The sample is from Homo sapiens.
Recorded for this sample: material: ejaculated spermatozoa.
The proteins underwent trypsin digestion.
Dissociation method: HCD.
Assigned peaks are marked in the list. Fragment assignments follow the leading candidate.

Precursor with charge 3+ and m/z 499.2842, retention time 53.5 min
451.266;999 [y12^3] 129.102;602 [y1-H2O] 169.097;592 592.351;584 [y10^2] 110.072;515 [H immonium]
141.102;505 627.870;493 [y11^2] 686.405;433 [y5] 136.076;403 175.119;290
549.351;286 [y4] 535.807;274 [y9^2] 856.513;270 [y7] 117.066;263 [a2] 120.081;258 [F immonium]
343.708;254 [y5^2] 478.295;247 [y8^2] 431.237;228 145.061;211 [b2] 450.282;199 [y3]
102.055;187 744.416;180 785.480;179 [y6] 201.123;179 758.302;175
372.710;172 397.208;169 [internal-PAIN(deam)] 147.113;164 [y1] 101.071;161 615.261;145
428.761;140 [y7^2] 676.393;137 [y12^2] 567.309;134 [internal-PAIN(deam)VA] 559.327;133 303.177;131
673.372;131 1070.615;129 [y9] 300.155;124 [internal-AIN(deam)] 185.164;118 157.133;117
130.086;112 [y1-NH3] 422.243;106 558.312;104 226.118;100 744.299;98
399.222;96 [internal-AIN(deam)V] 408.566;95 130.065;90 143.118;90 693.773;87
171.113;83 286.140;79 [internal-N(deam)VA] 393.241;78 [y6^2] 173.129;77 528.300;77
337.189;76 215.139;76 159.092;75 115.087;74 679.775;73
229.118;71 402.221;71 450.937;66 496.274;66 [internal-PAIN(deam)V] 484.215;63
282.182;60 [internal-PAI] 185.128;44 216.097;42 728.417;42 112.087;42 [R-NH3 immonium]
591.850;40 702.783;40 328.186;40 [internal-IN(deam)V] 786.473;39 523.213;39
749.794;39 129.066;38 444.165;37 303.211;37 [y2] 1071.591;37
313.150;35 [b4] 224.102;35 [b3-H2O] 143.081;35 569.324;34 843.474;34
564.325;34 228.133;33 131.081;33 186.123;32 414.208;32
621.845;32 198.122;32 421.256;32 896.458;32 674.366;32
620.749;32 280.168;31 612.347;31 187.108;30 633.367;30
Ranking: {"GSPAIN(deam)VAVHVFRK": 0.99}
Monoisotopic mass: 1494.8307 Da
Precursor mass error: +0.0 ppm
Protein: Transthyretin (TTR, P02766)